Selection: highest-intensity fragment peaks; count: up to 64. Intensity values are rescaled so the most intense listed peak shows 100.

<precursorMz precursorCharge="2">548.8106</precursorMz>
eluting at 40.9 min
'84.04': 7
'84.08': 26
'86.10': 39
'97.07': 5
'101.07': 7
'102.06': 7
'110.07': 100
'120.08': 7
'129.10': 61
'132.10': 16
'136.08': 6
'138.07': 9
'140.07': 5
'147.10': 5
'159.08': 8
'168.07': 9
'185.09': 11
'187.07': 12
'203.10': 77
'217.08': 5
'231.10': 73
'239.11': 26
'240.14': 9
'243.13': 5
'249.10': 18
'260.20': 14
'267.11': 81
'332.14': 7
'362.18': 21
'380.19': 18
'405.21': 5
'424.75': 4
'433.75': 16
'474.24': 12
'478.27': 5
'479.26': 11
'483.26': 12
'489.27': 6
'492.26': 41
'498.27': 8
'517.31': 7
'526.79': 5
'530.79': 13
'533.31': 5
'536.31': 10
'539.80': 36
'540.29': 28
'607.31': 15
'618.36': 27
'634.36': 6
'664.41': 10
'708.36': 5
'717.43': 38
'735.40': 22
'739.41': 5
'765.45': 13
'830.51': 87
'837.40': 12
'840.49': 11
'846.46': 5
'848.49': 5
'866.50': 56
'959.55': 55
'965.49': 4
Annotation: y1 +L = 132.10 | y4 +TQR = 517.31 | y5 +T = 618.36 | y6 +V = 717.43 | y7 +L = 830.51 | y8 +E = 959.55 | b2 +HE = 267.11 | b3 +L = 380.19 | b4 +V = 479.26 | b4^2+ = 240.14 | b7^2+ +TTQ = 405.21 | b8^2+ +R = 483.26 | b2-H2O = 249.10 | b3-H2O = 362.18 | a2 = 239.11 | prec-H2O^2+ = 539.80 | prec-NH3^2+ = 540.29 | int TT-H2O = 185.09 | int TT = 203.10 | int EL = 243.13 | immonium E-H2O = 84.04 | immonium L/I = 86.10 | immonium Q = 101.07 | immonium E = 102.06 | immonium H = 110.07
Possible sequences:
* HELVTTQRL | confident, 99%
Formula: C47H81N15O15
Monoisotopic mass: 1095.6037 Da
Explained intensity: 58%
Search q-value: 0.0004
Protein: HAUS augmin-like complex subunit 8 (HAUS8, Q9BT25)
Location: 267-275
Protein's organism: Homo sapiens
Observed mass: 1095.607 Da
Residues whose order the peaks leave open: T6-Q7
Looks chimeric with: TETTKFEKL/2 at m/z 548.80, with b2 = 231.10 | y2 = 260.20 | b3 = 332.14 | y4 = 536.31 | y5 = 664.41 | b6 = 708.36 | y6 = 765.45 | b7 = 837.40 | y7 = 866.50 | b8 = 965.49

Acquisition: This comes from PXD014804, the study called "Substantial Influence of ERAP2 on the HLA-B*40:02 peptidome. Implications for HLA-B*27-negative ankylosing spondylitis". Taxon: Homo sapiens. Recorded for this sample: strain: HMy2.C1R transfected with HLA-B*40:02; material: B lymphoblastoid cells; extract: HLA class I-bound peptides (W6/32 immunoaffinity, acid elution). The peptides were not produced by a protease digestion step. Acquisition: HCD on Q Exactive.